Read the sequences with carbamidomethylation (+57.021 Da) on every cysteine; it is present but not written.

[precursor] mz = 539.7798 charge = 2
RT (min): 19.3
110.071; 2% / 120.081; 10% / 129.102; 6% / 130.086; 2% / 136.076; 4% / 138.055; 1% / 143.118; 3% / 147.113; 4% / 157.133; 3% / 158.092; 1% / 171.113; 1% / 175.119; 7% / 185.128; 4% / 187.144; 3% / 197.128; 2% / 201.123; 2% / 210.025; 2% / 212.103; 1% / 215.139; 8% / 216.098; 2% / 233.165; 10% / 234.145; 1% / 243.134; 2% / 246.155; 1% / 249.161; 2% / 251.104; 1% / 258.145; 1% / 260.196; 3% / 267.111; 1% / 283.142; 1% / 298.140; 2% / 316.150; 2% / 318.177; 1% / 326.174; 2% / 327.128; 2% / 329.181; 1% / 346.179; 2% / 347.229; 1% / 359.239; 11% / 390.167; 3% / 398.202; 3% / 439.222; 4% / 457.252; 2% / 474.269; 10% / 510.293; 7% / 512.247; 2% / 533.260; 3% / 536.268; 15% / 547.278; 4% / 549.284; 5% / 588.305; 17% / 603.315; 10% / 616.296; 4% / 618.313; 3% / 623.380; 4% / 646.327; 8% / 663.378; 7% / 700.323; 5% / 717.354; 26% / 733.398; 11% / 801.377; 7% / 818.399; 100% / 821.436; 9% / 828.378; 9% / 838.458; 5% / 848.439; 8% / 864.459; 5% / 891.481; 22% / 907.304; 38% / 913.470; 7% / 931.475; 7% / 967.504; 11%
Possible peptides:
1. FLTNEDLAR (confidence 99%)
Formula: C47H75N13O16
Calculated mass: 1077.5455 Da
Error: -0.4 ppm
Backbone bonds with an ion: 8 of 8
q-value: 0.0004
Protein match: Uncharacterized protein (PPAR00522_LOCUS9424, A0A7S0YCR5)
Location: 39-47
Measured neutral mass: 1077.545 Da
Stretches of unproven order: none
Matched peaks: Imm-F 120.081; int. LA-CO 157.133; y1-NH3 158.092; y1 175.119; int. LA 185.128; int. LT-CO 187.144; int. LT-H2O 197.128; int. LT 215.139; int. TN 216.098; a2 233.165; y2 246.155; int. LTN 329.181; y3 359.239; y4 474.269; y5 603.315; y6-NH3 700.323; y6 717.354; y7-NH3 801.377; y7 818.399; y8-H2O 913.470; y8 931.475

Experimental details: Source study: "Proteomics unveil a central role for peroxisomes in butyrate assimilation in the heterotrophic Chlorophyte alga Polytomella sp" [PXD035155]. Organism of origin: Polytomella sp. SAG 198.80. Conditions of this sample: strain: SAG 198.80; material: cells; medium: HAP medium with acetate (1 gC/L); time: exponential growth phase. The peptides come from proteins digested with trypsin. MS instrument: Q Exactive HF.